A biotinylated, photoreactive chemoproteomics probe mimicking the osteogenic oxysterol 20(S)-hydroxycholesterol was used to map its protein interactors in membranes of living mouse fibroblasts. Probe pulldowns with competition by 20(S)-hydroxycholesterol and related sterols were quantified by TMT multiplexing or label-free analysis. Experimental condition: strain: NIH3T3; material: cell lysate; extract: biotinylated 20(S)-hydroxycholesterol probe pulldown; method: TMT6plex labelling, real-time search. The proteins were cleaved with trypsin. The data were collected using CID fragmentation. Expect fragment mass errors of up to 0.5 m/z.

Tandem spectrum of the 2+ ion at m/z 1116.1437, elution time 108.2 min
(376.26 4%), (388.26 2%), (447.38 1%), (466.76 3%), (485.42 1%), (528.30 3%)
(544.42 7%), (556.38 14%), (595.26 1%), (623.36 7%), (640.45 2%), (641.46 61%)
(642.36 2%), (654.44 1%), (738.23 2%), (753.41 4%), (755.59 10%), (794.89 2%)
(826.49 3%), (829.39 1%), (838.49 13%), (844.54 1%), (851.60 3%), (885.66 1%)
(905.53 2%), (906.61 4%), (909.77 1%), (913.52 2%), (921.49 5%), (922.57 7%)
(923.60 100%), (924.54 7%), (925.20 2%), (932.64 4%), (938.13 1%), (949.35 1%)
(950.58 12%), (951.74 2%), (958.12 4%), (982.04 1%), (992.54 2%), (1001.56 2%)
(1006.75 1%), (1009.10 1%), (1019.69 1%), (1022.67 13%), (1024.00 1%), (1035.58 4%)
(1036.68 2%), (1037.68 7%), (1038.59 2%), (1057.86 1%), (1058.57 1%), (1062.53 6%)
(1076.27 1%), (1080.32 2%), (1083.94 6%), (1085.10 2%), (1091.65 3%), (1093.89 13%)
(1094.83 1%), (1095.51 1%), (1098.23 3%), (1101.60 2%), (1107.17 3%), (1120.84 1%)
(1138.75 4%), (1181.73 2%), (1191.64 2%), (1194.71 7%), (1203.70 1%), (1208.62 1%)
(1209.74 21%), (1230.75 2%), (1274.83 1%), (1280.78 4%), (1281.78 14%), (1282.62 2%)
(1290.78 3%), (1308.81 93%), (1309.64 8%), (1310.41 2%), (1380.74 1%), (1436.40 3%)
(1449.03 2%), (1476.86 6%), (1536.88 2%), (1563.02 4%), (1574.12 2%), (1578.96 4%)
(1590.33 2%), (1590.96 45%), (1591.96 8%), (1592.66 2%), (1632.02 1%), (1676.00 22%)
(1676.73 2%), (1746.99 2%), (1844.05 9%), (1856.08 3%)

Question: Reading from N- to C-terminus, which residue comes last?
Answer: Lysine, symbol K.

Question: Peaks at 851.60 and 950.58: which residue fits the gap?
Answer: Spacing 98.98 -> valine (V), residue mass 99.07.

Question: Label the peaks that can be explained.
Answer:
- 376.26: y1 +K[+229.1629]
- 447.38: y2 +A
- 544.42: y3 +P
- 641.46: y4 +P
- 755.59: y5 +N
- 826.49: y6 +A
- 923.60: y7 +P
- 1022.67: y8 +V
- 1093.89: y9 +A
- 1194.71: y10 +T
- 1281.78: y11 +S
- 1578.96: y14 +PTV
- 1676.00: y15 +P
- 838.49: y15 2+
- 1844.05: y17 +PA
- 958.12: y18 2+ +A
- 388.26: b2 +[+229.1629]-SA
- 556.38: b4 +PA
- 851.60: b7 +PPT
- 950.58: b8 +V
- 1037.68: b9 +S
- 1138.75: b10 +T
- 1209.74: b11 +A
- 1308.81: b12 +V
- 1476.86: b14 +PA
- 1590.96: b15 +N
- 1856.08: b18 +PPA
- 623.36: y4-H2O
- 906.61: y7-NH3
- 932.64: b8-H2O
- 1191.64: b11-H2O
- 1290.78: b12-H2O
- 528.30: a4
- 1280.78: a12
- 1563.02: a15
- 1107.17: precursor-H2O 2+
- 642.36: y4 M+1
- 924.54: y7 M+1
- 951.74: b8 M+1
- 1038.59: b9 M+1
- 1094.83: y9 M+1
- 1282.62: y11 M+1
- 1309.64: b12 M+1
- 1591.96: b15 M+1

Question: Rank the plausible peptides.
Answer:
- [+229.1629]-SAPAPPTVSTAVPANPPAK[+229.1629], 99%

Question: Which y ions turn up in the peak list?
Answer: y1, y2, y3, y4, y5, y6, y7, y8, y9, y10, y11, y14, y15, y17 and y18.

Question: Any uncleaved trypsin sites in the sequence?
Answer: No site was missed.